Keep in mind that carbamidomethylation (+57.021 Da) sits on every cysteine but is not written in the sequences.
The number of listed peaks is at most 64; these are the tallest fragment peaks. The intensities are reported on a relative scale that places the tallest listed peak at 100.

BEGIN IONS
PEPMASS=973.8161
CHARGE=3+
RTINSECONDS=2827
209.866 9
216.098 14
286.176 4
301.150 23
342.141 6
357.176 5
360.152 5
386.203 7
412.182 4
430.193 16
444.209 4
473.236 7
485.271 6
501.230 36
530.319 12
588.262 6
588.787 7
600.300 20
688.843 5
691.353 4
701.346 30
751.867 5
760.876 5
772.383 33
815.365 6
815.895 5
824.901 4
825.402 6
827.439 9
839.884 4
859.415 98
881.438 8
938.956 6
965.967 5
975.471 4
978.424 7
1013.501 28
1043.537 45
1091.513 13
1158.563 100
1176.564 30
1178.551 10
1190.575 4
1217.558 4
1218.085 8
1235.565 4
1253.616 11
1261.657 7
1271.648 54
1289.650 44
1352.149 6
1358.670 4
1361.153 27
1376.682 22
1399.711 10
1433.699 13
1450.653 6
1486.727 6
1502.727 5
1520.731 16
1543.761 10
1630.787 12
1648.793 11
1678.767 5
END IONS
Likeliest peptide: VVSQADARGEYLSGSQLDALSATVAEGN(-nh3)K, probability 75%
Measured neutral mass: 2918.426 Da
Peaks accounted for: 301.150 = y3 +GN(-nh3)K | 430.193 = y4 +E | 501.230 = y5 +A | 701.346 = y7 +TV | 772.383 = y8 +A | 859.415 = y9 +S | 1043.537 = y11 +AL | 1158.563 = y12 +D | 1271.648 = y13 +L | 1399.711 = y14 +Q | 1486.727 = y15 +S | 1543.761 = y16 +G | 1630.787 = y17 +S | 815.895 = y17 2+ | 1218.085 = y24 2+ | 1253.616 = y25 2+ +A | 1361.153 = y27 2+ +SQ | 286.176 = b3 +VVS | 485.271 = b5 +QA | 600.300 = b6 +D | 827.439 = b8 +AR | 1013.501 = b10 +GE | 1176.564 = b11 +Y | 588.787 = b11 2+ | 1289.650 = b12 +L | 1376.682 = b13 +S | 688.843 = b13 2+ | 1433.699 = b14 +G | 1520.731 = b15 +S | 760.876 = b15 2+ | 1648.793 = b16 +Q | 824.901 = b16 2+ | 881.438 = b17 2+ +L | 938.956 = b18 2+ +D | 412.182 = y4-H2O | 691.353 = y14-H2O 2+ | 1352.149 = y27-H2O 2+ | 1358.670 = b13-H2O | 1502.727 = b15-H2O | 751.867 = b15-H2O 2+ | 965.967 = b19-NH3 2+ | 1261.657 = a12 | 216.098 = internal SQ | 357.176 = internal QLD | 360.152 = internal SGSQ | 386.203 = internal VSQA | 444.209 = internal SQLD | 825.402 = b16 2+ isotope

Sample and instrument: In terms of species, the sample is from Synechocystis sp. PCC 6803 substr. GT-I. Sample conditions: strain: PCC 6803 substrain GT-I; material: cells; medium: BG-11; setting: turbidostat photobioreactor, artificial day-night light regime, 7% CO2. Protease used: trypsin. Measured on Q Exactive HF (HCD).